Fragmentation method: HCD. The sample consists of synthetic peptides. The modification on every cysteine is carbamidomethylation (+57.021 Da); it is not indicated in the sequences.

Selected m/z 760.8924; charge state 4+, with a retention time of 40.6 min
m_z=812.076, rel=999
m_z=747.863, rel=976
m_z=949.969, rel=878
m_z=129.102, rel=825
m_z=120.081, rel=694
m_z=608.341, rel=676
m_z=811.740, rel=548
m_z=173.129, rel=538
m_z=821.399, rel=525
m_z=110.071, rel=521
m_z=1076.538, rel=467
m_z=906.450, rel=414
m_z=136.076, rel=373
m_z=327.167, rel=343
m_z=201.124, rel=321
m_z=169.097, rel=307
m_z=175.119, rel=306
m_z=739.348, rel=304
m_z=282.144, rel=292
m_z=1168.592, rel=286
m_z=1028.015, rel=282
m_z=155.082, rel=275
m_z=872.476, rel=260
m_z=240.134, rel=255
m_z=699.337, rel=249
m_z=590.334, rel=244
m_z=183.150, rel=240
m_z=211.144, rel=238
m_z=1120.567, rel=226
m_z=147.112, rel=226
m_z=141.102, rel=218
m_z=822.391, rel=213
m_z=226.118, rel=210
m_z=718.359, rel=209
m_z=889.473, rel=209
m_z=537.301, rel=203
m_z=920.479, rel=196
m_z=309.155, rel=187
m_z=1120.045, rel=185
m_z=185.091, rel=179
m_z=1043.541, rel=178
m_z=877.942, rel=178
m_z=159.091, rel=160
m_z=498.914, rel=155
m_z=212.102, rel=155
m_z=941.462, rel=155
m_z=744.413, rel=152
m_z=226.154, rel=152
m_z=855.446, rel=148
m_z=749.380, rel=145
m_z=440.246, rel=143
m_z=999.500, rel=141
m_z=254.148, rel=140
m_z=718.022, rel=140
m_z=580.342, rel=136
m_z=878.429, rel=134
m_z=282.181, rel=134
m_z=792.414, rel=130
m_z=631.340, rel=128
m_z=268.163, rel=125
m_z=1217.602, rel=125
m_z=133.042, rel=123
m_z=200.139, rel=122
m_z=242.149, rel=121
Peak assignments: 175.119 y1, 699.337 y12++, 747.863 y13++, 498.914 y13+++, 821.399 y14++, 877.942 y15++, 906.450 y16++, 949.969 y17++, 999.500 y18++, 1028.015 y19++, 1076.538 y20++, 718.022 y20+++, 1120.045 y21++, 1168.592 y22++, 811.740 y23+++, 169.097 b2, 240.134 b3, 327.167 b4, 537.301 b6, 608.341 b7, 889.473 b10, 1043.541 b12, 739.348 y13-NH3++, 941.462 y17-NH3++, 309.155 b4-H2O, 590.334 b7-H2O, 141.102 a2, 580.342 a7, 155.082 int(PG), 183.150 int(PL-CO), 185.091 int(SP), 211.144 int(PL), 254.148 int(PGV), 282.144 int(PPS), 282.181 int(PLA), 110.071 imm. H, 120.081 imm. F, 159.091 imm. W, 718.359 y20+++ M+1, 812.076 y23+++ M+1
Leading candidate: PAASPLAPPSPGVSGLFPPHERWSGGSQTR (confidence 99%)
Modifications: none | Calculated monoisotopic mass: 3039.5315 Da | Share of listed intensity explained: 71% | Cleavages seen: 17 of 29 | Measured neutral mass: 3039.540 Da | Stretches of unproven order: P1-A2, P5-L6, P19-T29